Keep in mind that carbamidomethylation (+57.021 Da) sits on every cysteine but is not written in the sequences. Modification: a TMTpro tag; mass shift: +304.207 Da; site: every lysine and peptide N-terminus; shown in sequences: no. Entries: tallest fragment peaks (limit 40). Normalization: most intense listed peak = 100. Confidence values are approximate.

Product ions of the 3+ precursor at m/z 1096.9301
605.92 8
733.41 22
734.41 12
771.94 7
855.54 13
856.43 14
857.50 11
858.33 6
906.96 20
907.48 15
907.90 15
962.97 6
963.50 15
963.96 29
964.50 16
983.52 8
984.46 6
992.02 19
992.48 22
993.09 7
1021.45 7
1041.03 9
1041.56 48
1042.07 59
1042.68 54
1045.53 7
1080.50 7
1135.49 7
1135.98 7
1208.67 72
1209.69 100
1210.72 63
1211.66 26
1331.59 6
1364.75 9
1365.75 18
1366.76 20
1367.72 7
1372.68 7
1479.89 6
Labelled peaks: 855.54 y7; 983.52 y9; 1208.67 y11; 1364.75 y13; 733.41 b4; 906.96 b16^2; 963.50 b17^2; 992.02 b18^2; 1041.56 b19^2; 1080.50 b20-18^2; 734.41 b4 iso1
First choice: EVEAPGPPAAFGIDGVIGVPQGAPVELEIR
How sure: tentative, 60%
Could also be: something unlisted (tentative, 40%)
Observed mass: 3287.768 Da

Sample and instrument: Origin (species): Streptomyces formicae. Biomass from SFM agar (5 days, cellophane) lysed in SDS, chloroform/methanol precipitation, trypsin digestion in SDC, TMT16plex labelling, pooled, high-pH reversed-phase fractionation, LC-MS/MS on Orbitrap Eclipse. Conditions of this sample: material: whole-cell biomass; medium: SFM agar; time: 5 days growth. Proteins were subjected to digestion with trypsin. How were the spectra acquired? On Orbitrap Eclipse, using CID. Low-resolution MS/MS; allow 0.5 m/z on fragment masses.